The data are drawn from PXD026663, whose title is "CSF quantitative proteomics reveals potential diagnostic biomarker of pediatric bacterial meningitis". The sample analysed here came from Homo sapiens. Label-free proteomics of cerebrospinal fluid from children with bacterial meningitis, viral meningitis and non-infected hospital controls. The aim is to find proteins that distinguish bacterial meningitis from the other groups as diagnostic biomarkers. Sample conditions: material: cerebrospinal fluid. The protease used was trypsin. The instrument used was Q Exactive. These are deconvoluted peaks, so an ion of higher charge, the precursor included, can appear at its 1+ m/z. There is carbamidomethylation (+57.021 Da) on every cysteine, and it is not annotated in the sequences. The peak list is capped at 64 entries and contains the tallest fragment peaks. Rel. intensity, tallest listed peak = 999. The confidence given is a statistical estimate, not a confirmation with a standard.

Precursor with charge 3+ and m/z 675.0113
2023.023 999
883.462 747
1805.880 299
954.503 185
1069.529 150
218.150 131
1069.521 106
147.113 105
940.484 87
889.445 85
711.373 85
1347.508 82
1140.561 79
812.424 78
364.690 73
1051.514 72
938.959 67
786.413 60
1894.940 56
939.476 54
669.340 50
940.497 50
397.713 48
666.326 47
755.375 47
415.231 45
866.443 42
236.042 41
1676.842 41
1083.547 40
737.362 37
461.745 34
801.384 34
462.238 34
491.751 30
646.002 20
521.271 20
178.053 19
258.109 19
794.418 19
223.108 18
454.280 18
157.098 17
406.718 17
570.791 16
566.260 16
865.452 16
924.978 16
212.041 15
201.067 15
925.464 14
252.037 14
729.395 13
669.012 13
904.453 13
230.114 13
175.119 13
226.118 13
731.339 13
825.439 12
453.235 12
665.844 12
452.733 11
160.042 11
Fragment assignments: 147.113: y1 +K, 218.150: y2 +A, 729.395: y6, 786.413: y7 +G, 883.462: y8 +P, 954.503: y9 +A, 1083.547: y10 +E, 646.002: y17^3+, 454.280: b4, 711.373: b6 +QE, 812.424: b7 +T, 406.718: b7^2+, 940.484: b8 +Q, 1069.529: b9 +E, 1140.561: b10 +A, 570.791: b10^2+, 1676.842: b15, 1805.880: b16 +E, 938.959: b17^2+ +A, 865.452: y8-H2O, 866.443: y8-NH3, 794.418: b7-H2O, 397.713: b7-H2O^2+, 461.745: b8-H2O^2+, 462.238: b8-NH3^2+, 1051.514: b9-H2O, 157.098: a2, 669.012: precursor-H2O^3+, 669.340: precursor-NH3^3+, 2023.023: precursor, 226.118: int APG, 230.114: int TQ, 258.109: int QE, 666.326: int PGPREE
Candidates, best first:
1) SPLRQETQEAPGPREEAK	secure, 99%
Molecular formula: C84H139N27O31
Intensity explained: 79%
Bond coverage: 12 of 17
Protein match: Cell growth regulator with EF hand domain protein 1 (CGREF1, Q99674)
Organism: Homo sapiens
Observed mass: 2022.012 Da